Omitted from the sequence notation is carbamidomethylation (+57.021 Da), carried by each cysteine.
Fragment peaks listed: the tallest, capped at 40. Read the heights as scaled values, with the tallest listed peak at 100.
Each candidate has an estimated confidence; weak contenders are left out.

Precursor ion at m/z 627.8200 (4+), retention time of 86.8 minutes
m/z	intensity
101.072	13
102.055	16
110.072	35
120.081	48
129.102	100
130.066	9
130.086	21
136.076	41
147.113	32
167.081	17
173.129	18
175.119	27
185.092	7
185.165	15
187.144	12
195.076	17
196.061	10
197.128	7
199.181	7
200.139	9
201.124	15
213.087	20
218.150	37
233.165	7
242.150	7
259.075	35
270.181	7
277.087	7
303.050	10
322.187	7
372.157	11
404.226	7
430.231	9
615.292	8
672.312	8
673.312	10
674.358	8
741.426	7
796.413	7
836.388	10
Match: EM[Oxidation]LVDGQTHLVLIREEAGAPDAK, 60%
Precursor neutral mass: 2507.251 Da
Fragment assignments:
129.10	y1-H2O
218.15	y2
110.07	immonium H
259.08	b2-H2O
147.11	y1
130.09	y1-NH3
213.09	b2-CH4SO
102.06	a1
201.12	y2-NH3
101.07	immonium Q
372.16	b3-H2O
430.23	y4
200.14	y2-H2O
741.43	y14^2
277.09	b2

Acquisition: Organism(s): Homo sapiens. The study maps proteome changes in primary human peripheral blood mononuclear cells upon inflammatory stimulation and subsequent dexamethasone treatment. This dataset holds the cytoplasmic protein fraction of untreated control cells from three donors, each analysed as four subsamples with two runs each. Sample details: material: peripheral blood mononuclear cells; treatment: untreated control; extract: cytoplasmic proteins; method: LC-MS/MS, Q Exactive. Enzymatic digestion was performed using trypsin. The experiment used HCD for fragmentation.